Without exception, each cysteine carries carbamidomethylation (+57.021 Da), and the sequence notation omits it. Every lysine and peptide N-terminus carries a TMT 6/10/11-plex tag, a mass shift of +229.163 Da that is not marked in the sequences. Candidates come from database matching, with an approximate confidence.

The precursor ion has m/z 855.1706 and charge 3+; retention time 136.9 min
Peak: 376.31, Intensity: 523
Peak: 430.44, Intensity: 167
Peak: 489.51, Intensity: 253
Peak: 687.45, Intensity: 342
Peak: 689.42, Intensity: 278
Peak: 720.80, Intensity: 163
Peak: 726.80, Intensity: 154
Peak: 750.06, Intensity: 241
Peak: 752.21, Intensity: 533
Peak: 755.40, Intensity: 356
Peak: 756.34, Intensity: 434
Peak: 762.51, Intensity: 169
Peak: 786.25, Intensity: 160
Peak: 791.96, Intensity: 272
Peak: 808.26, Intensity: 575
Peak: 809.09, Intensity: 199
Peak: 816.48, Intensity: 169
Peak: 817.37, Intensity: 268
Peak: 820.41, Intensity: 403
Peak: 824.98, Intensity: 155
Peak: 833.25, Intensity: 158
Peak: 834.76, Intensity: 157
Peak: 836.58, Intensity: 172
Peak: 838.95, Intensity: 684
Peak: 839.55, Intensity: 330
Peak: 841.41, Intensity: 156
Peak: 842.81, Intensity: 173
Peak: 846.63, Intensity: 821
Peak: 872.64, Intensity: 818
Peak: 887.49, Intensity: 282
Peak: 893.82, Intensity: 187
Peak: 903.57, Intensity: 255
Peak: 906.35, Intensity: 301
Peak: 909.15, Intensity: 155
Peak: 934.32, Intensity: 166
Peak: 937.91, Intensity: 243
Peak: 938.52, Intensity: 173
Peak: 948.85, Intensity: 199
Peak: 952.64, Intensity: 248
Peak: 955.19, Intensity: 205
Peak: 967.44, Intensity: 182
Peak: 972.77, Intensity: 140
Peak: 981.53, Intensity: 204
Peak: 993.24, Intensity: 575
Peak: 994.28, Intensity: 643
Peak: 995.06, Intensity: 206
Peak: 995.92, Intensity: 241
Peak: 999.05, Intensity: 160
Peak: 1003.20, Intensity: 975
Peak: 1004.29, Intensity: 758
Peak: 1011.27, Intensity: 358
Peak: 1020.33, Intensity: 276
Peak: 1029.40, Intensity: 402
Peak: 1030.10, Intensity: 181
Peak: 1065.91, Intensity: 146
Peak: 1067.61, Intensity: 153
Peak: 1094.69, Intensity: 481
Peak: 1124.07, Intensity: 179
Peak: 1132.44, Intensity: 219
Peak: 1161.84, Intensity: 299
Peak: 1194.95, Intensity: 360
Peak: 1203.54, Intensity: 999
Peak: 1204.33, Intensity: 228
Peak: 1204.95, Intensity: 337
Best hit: SLLSQEKEELQMSLLK, 0.99
PTMs: only the fixed ones
Chemical formula: C105[13C]12H202N23[15N]3O34S
Error: -0.4 ppm
Intensity explained: 35%
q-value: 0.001
Measured neutral mass: 2562.490 Da
Stretches of unproven order: K7-E8
Ions assigned: [(872.64, "b11^2"), (838.95, "y10^2"), (808.26, "b10^2"), (752.21, "b9^2"), (376.31, "y1"), (1094.69, "b15^2"), (820.41, "y5"), (1011.27, "y13^2"), (687.45, "b8^2"), (887.49, "b6"), (689.42, "y4"), (903.57, "y11^2"), (489.51, "y2"), (937.91, "b12^2"), (750.06, "y15^3"), (981.53, "b13^2"), (967.44, "y12^2"), (1124.07, "y15^2"), (430.44, "b2"), (1067.61, "y14^2")]

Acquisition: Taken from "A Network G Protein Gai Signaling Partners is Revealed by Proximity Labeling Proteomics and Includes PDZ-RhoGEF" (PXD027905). organism=Homo sapiens. Digestion of the proteins employed trypsin. Peptides were fragmented with CID and the spectra were recorded on Orbitrap Fusion. Fragments were measured at unit resolution, so match them within 0.5 m/z.